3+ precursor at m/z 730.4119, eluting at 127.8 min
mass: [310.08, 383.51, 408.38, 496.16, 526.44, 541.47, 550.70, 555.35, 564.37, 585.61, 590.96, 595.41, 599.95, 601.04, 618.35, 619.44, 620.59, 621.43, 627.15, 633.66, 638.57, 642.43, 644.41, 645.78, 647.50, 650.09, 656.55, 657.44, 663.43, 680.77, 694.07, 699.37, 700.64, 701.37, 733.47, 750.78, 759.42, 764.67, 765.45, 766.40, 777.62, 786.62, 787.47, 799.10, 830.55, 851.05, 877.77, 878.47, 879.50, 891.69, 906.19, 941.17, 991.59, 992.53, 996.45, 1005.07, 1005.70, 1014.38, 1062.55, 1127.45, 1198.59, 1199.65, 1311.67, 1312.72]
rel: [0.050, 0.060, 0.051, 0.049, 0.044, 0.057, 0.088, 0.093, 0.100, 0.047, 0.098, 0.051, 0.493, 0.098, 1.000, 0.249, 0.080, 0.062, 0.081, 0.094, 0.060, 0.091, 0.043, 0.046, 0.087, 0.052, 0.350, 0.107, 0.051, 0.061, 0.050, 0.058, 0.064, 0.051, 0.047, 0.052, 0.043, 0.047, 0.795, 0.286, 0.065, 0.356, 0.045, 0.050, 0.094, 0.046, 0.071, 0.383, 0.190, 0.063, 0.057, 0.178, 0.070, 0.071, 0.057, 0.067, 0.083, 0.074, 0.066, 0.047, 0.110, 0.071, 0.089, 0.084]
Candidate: FVHFIDAPSLALIM(ox)PIVQR(+6) (confidence 99%)
Modifications: oxidation on M14 and a heavy SILAC label on R19
Elemental formula: C97[13C]6H163N25O25S
Precursor mass error: -1.6 ppm
Share of listed intensity explained: 70%
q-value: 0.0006
Taxon: Homo sapiens
Identified fragments: 408.38 -> y3, 618.35 -> y5, 765.45 -> y6, 878.47 -> y7, 991.59 -> y8, 1062.55 -> y9, 644.41 -> b5, 759.42 -> b6, 1014.38 -> b9, 1127.45 -> b10, 564.37 -> b10^2, 1198.59 -> b11, 599.95 -> b11^2, 1311.67 -> b12, 656.55 -> b12^2, 786.62 -> b14^2, 891.69 -> b16^2, 941.17 -> b17^2, 1005.07 -> b18^2, 555.35 -> b10-H2O^2, 590.96 -> b11-H2O^2, 647.50 -> b12-H2O^2, 619.44 -> y5 iso1, 766.40 -> y6 iso1, 879.50 -> y7 iso1, 1199.65 -> b11 iso1, 1312.72 -> b12 iso1

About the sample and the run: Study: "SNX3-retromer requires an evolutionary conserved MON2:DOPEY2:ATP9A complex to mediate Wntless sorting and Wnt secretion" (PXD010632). Sample origin: Homo sapiens. The sample: strain: RPE-1; material: cell lysate; extract: GFP nanotrap immunoprecipitation; silac channels: GFP (light), GFP-SNX3 (medium), GFP-SNX12 (heavy). Peptides were produced with trypsin as the protease. MS instrument: LTQ Orbitrap Velos | fragmentation: CID. Fragment m/z values are accurate only to about 0.5.